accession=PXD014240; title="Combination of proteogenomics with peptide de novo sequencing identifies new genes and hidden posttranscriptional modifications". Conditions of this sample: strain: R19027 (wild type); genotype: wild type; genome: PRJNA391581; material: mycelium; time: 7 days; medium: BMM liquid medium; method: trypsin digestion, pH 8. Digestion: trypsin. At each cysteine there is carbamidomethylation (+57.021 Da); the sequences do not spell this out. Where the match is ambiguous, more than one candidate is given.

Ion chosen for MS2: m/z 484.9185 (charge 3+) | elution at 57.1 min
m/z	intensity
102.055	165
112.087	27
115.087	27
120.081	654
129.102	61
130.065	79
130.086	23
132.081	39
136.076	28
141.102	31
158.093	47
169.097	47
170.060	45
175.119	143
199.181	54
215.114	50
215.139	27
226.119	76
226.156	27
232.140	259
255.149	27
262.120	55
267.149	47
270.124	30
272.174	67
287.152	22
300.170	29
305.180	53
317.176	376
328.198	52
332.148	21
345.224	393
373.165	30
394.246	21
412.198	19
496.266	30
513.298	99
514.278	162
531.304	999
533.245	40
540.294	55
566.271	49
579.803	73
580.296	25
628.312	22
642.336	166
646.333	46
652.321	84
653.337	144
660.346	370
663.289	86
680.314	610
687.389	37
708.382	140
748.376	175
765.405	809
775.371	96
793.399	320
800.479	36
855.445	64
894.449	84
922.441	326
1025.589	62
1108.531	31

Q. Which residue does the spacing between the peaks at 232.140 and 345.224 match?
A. The peaks are 113.084 apart, matching leucine or isoleucine (L/I) with residue mass 113.084.

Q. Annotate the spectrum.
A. y1 (175.119), y2 (232.140), y3 (345.224), y4 (531.304), y5 (660.346), y9(2+) (579.803), y10(2+) (653.337), b4 (566.271), b5 (680.314), b6 (793.399), b7 (922.441), y1-17 (158.093), y2-17 (215.114), y3-17 (328.198), y4-17 (514.278), y5-18 (642.336), b5-17 (663.289), b5-17(2+) (332.148), a2 (267.149), a5 (652.321), a6 (765.405), a7 (894.449), internal-WL-28 (272.174), internal-WL (300.170), internal-FRDN (533.245), imm. E (102.055), imm. R-17 (112.087), imm. F (120.081)

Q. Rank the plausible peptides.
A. FFRDNLEWLGR, 0.99

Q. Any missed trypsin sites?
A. No cut occurred after R3, so the count is 1.

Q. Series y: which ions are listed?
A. y1, y2, y3, y4, y5, y9 and y10.